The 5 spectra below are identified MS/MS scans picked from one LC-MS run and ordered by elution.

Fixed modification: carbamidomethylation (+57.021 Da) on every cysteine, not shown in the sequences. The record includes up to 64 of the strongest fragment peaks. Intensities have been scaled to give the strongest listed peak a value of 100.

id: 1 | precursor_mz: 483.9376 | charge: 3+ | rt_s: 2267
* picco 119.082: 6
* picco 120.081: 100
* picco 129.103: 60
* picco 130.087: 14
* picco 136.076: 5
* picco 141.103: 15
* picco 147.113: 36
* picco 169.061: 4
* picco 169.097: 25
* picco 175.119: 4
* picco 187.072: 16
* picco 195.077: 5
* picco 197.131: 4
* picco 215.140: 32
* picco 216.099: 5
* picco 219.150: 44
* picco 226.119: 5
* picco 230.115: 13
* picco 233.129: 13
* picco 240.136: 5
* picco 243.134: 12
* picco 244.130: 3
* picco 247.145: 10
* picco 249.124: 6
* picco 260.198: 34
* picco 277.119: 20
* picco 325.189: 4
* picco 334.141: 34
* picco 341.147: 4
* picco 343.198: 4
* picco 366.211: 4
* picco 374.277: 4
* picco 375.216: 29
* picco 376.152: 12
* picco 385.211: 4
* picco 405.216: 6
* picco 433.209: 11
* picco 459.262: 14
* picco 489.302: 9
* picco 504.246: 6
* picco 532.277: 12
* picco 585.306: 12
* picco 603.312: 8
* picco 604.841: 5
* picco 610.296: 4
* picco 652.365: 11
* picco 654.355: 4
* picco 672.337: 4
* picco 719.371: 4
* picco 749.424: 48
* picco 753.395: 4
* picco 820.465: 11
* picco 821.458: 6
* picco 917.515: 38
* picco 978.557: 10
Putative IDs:
1. VFEGVPAPYDKVK as its M+1 isotope	very strong, 99%
Theoretical neutral mass: 1447.7711 Da
Matched intensity: 76%
Protein match: Large ribosomal subunit protein uL13 (rpl13a, Q553M7)
Protein positions: 104-116
Stretches of unproven order: V1-F2, E3-G4, K11-V12
What each peak is: 147.113 -> y1, 374.277 -> y3, 489.302 -> y4, 652.365 -> y5, 749.424 -> y6, 375.216 -> y6(2+), 820.465 -> y7, 917.515 -> y8, 459.262 -> y8(2+), 247.145 -> b2, 433.209 -> b4, 532.277 -> b5, 129.103 -> y1-H2O, 130.087 -> y1-NH3, 366.211 -> y6-H2O(2+), 219.150 -> a2, 405.216 -> a4, 141.103 -> PA-CO internal, 169.061 -> EG-H2O internal, 169.097 -> PA internal, 187.072 -> EG internal, 197.131 -> VP internal, 244.130 -> DK internal, 249.124 -> FE-CO internal, 277.119 -> FE internal, 325.189 -> GVPA internal, 334.141 -> FEG internal, 343.198 -> DKV internal, 376.152 -> PYD internal, 504.246 -> PYDK internal, 672.337 -> PAPYDK internal, 120.081 -> F immonium, 136.076 -> Y immonium

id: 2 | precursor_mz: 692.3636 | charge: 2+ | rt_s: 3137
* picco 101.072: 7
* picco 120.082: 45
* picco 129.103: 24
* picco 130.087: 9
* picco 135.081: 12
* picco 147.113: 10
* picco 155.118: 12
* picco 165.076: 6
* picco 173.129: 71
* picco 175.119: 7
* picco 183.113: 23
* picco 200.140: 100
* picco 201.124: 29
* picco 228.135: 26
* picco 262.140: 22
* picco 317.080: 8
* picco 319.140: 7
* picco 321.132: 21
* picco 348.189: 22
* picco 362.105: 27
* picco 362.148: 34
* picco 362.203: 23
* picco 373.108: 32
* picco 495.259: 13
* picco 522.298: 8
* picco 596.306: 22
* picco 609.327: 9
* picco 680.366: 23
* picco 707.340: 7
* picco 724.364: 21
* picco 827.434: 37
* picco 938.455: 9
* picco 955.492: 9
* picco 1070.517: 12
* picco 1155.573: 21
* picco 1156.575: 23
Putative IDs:
1. NLGNFIQTFSNK as its M+1 isotope	very strong, 98%
Theoretical neutral mass: 1381.6990 Da
Matched intensity: 45%
Protein match: Putative uncharacterized protein DDB_G0288137 (DDB_G0288137, Q54JD2)
Protein positions: 7-18
Stretches of unproven order: N1-L2, G3-I6, S10-N11
What each peak is: 147.113 -> y1, 348.189 -> y3, 495.259 -> y4, 596.306 -> y5, 724.364 -> y6, 1155.573 -> y10, 228.135 -> b2, 129.103 -> y1-H2O, 130.087 -> y1-NH3, 707.340 -> y6-NH3, 200.140 -> a2, 319.140 -> GNF internal, 101.072 -> Q immonium, 120.082 -> F immonium, 1156.575 -> y10 13C

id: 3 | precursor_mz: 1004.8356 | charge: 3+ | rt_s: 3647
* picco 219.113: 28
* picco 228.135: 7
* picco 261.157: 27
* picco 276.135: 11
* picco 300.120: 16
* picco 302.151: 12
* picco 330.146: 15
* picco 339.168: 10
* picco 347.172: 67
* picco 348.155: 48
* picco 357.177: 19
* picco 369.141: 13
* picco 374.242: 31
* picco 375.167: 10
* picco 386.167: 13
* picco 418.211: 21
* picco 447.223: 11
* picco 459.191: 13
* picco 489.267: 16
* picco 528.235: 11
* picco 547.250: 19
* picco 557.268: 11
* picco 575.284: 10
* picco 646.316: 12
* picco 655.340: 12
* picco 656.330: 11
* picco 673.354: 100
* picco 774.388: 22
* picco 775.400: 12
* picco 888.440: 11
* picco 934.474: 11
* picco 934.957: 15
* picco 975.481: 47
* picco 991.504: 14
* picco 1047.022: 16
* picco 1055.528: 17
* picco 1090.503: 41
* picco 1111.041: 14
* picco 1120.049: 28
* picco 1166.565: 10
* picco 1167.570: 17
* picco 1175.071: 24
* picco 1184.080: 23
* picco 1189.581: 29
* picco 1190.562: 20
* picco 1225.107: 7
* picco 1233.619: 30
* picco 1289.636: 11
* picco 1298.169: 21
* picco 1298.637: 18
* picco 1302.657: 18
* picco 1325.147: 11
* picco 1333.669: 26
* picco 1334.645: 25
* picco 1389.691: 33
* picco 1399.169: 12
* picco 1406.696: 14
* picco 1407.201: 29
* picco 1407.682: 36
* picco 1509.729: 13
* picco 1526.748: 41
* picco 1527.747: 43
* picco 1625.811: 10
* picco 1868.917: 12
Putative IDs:
1. AQFAEVQEQLN[Deamidated]QVHSLVDSNTPSDLNK	strong, 85%
2. AQFAEVQEQLNQ[Deamidated]VHSLVDSNTPSDLNK	very weak, 15%
Theoretical neutral mass: 3011.4472 Da
Matched intensity: 80%
Protein match: PH domain-containing protein DDB_G0275795 (DDB_G0275795, Q1ZXL0)
Protein positions: 6-32
Stretches of unproven order: A1-Q2, N11-Q12, P22-S23, N26-K27
What each peak is (best match): 261.157 -> y2, 374.242 -> y3, 489.267 -> y4, 673.354 -> y6, 888.440 -> y8, 975.481 -> y9, 1090.503 -> y10, 1189.581 -> y11, 1302.657 -> y12, 1389.691 -> y13, 1526.748 -> y14, 1625.811 -> y15, 1868.917 -> y17, 934.957 -> y17(2+), 991.504 -> y18(2+), 1055.528 -> y19(2+), 1184.080 -> y21(2+), 1233.619 -> y22(2+), 1333.669 -> y24(2+), 1407.201 -> y25(2+), 347.172 -> b3, 418.211 -> b4, 547.250 -> b5, 646.316 -> b6, 774.388 -> b7, 1120.049 -> b20(2+), 655.340 -> y6-H2O, 656.330 -> y6-NH3, 1509.729 -> y14-NH3, 1047.022 -> y19-NH3(2+), 1175.071 -> y21-H2O(2+), 1225.107 -> y22-NH3(2+), 1289.636 -> y23-NH3(2+), 1325.147 -> y24-NH3(2+), 330.146 -> b3-NH3, 1111.041 -> b20-H2O(2+), 219.113 -> FA internal, 228.135 -> VQ internal, 276.135 -> QF internal, 300.120 -> PSD internal, 339.168 -> EVQ-H2O internal, 348.155 -> FAE internal, 357.177 -> EVQ internal, 386.167 -> QEQ internal, 447.223 -> FAEV internal, 1527.747 -> y14 13C

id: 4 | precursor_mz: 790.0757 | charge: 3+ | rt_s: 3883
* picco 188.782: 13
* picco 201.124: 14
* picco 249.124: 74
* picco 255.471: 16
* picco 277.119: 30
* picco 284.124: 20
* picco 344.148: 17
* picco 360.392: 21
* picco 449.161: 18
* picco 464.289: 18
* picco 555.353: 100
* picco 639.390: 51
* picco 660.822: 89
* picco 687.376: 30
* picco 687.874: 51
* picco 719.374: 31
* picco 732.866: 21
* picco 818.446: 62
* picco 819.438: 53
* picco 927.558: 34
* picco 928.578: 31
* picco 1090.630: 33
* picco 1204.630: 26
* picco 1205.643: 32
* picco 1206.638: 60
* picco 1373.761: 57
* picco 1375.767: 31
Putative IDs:
1. GVFSM[Oxidation]DIDIPADYPFKPPTLK as its M+1 isotope	strong, 90%
Theoretical neutral mass: 2366.1868 Da
Matched intensity: 44%
Protein match: Ubiquitin conjugating enzyme E2 B (ubcB, Q94490)
Protein positions: 49-69
Stretches of unproven order: G1-I9, P10-A11, P14-K16, P17-K21
What each peak is: 555.353 -> y5, 927.558 -> y8, 464.289 -> y8(2+), 1090.630 -> y9, 1205.643 -> y10, 1373.761 -> y12, 687.376 -> y12(2+), 284.124 -> PAD internal, 344.148 -> DID internal, 687.874 -> y12(2+) 13C, 1206.638 -> y10 13C

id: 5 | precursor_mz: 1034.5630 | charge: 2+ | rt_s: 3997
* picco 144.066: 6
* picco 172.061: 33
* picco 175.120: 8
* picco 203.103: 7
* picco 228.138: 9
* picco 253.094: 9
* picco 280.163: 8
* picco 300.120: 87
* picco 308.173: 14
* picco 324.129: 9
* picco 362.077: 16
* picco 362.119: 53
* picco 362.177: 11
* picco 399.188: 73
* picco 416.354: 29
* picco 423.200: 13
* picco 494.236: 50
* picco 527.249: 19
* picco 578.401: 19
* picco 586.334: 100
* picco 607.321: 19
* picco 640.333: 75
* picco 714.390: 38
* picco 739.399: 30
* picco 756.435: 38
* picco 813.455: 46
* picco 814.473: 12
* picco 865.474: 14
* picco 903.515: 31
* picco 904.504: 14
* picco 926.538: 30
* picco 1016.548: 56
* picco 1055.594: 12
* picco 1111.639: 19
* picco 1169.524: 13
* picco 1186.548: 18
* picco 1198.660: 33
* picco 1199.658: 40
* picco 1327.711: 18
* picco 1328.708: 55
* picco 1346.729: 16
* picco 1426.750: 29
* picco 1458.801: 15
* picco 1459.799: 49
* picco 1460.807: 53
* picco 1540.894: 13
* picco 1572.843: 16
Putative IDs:
1. AVHDAILDDLVFPNTIVGR as its M+3 isotope	strong, 85%
Theoretical neutral mass: 2064.1004 Da
Matched intensity: 30%
Protein match: Small ribosomal subunit protein eS7 (rps7, Q54I41)
Protein positions: 121-139
Stretches of unproven order: A1-H3, L7-V11, P13-G18
What each peak is: 175.120 -> y1, 756.435 -> y7, 903.515 -> y8, 1458.801 -> y13, 308.173 -> b3, 423.200 -> b4, 494.236 -> b5, 607.321 -> b6, 1327.711 -> y12-H2O, 813.455 -> y15-NH3(2+), 324.129 -> HDA internal, 1328.708 -> y12-H2O 13C, 1459.799 -> y13 13C, 1460.807 -> y13 13C2

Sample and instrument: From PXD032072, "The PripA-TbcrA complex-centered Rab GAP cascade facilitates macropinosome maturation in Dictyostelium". The specimen is from Dictyostelium discoideum. The study identifies the PripA-TbcrA complex acting as a Rab GAP cascade during macropinosome maturation in Dictyostelium. Proteins bound to PripA-GFP were pulled down with anti-GFP beads, separated by SDS-PAGE, and each lane was cut into three slices for LC-MS/MS. Peptides were generated by digestion with trypsin. Mass spectrometer Q Exactive, fragmentation HCD.